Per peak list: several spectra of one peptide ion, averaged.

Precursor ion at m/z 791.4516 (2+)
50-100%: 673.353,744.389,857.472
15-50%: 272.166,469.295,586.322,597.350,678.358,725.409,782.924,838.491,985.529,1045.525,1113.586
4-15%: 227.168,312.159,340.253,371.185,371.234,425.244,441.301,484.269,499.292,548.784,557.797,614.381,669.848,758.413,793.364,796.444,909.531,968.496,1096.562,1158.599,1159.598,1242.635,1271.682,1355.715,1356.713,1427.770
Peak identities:
m/z 744.389: y7
m/z 673.353: y6
m/z 857.472: y8
m/z 985.529: y9
m/z 1113.586: y10
m/z 725.409: b6
m/z 838.491: b7
m/z 678.358: y12(2+)
m/z 586.322: y5
m/z 272.166: y2
m/z 782.924: precursor-NH3(2+)
m/z 597.350: b5
m/z 469.295: b4
m/z 1242.635: y11
m/z 909.531: b8
m/z 499.292: y4
m/z 340.253: b3
m/z 371.234: y3
m/z 227.168: IL internal
m/z 1356.713: y12+i
m/z 441.301: a4
m/z 371.185: LEQ internal
m/z 548.784: y10-NH3(2+)
m/z 669.848: y12-NH3(2+)
m/z 484.269: ILEQ internal
m/z 1355.715: y12
m/z 968.496: y9-NH3
m/z 1096.562: y10-NH3
Best hit: LILEQQLASSQVPR
Probability correct: 0.99
Calculated monoisotopic mass: 1580.8886 Da
Explained intensity: 85%
Bonds covered: 11 of 13
Stretches of unproven order: P13-R14

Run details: In terms of species, the sample is from Zea mays. Frag. method: CID.